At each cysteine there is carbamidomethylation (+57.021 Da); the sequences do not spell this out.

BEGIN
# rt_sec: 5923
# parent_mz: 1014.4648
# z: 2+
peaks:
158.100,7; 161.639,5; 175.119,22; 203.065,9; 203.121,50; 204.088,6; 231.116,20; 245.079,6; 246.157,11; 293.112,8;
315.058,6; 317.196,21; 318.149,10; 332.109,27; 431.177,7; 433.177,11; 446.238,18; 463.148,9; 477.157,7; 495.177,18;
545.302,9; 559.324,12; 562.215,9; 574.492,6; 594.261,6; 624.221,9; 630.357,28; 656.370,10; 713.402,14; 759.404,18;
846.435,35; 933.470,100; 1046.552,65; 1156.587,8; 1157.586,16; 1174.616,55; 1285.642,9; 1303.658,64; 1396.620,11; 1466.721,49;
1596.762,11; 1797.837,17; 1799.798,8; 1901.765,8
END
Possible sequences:
1. MVSDEYEQLSSEALEAAR, probability 0.99
Elemental formula: C84H134N22O34S
Calculated mass: 2026.9154 Da
Precursor error: -0.1 ppm
Explained intensity: 85%
Residues the ladder does not order: M1-V2
Assigned peaks: 175.12 y1, 203.07 int SD, 203.12 a2, 231.12 b2, 245.08 int DE, 246.16 y2, 293.11 int EY, 317.20 y3, 318.15 b3, 332.11 int SDE, 431.18 int VSDE, 433.18 b4, 446.24 y4, 495.18 int SDEY, 559.32 y5, 562.22 b5, 630.36 y6, 759.40 y7, 846.44 y8, 933.47 y9, 1046.55 y10, 1156.59 y11-18, 1157.59 y11-17, 1174.62 y11, 1285.64 y12-18, 1303.66 y12, 1466.72 y13, 1797.84 y16

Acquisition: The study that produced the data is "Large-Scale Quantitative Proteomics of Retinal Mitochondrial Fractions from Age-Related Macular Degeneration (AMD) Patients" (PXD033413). The sample originates from Homo sapiens. Enzyme: trypsin. Data acquired on Orbitrap Fusion Lumos.